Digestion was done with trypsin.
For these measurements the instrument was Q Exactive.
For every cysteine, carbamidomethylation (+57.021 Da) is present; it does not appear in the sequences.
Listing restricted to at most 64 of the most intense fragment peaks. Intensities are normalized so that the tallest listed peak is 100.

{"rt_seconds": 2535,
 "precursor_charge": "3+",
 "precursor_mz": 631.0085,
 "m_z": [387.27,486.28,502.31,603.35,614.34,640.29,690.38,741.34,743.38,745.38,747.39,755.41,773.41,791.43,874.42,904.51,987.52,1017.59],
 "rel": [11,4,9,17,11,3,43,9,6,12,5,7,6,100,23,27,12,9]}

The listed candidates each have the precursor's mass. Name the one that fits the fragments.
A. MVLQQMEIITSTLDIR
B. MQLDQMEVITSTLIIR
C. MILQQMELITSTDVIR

C
Matched fragment ions of the b and y series: 0 for A, 0 for B and 11 for C.

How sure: confident
Labelled peaks:
ion	m/z
y3	387.27
b4	486.28
y4	502.31
y5	603.35
b5	614.34
y6	690.38
b6	745.38
y7-H2O	773.41
y7	791.43
b7	874.42
y8	904.51
b8	987.52
y9	1017.59